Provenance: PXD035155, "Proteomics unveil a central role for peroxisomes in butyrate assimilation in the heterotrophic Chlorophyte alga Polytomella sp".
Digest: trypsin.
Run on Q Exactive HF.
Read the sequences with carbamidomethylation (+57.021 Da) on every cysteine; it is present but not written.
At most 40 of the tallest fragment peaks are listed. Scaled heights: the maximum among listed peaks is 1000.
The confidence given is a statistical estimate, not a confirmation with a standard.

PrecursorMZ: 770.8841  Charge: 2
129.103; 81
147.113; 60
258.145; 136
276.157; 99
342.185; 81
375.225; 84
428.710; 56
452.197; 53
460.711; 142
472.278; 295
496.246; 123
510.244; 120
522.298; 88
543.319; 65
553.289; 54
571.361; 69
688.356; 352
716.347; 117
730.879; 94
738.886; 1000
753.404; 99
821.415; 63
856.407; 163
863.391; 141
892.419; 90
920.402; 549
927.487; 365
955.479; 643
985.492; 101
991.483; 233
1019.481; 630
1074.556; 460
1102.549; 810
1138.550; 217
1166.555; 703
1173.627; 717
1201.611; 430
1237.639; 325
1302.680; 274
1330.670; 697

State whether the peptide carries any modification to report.
Affirmative: oxidation on M7.

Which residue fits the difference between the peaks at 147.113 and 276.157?
A difference of 129.044 is observed; it matches glutamate (E), residue mass 129.043.

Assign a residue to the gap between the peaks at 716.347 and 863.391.
The residue mass of methionine (M) with oxidation is 147.035, which matches the gap of 147.044.

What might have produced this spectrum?
NARPNYM[+15.9949]GVFVEK
Match probability: 0.99

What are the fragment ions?
  147.113 y1
  276.157 y2
  375.225 y3
  522.298 y4
  1102.549 y9
  342.185 b3
  553.289 b5
  716.347 b6
  863.391 b7
  920.402 b8
  460.711 b8^2
  1019.481 b9
  510.244 b9^2
  1166.555 b10
  129.103 y1-H2O
  258.145 y2-H2O
  856.407 b8-CH4SO
  452.197 b8-NH3^2
  955.479 b9-CH4SO
  1330.670 b12-CH4SO
  688.356 a6
  892.419 a8
  991.483 a9
  1138.550 a10
  738.886 precursor-CH4SO^2

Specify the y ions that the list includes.
y1, y2, y3, y4 and y9.

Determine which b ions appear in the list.
b3, b5, b6, b7, b8, b9 and b10.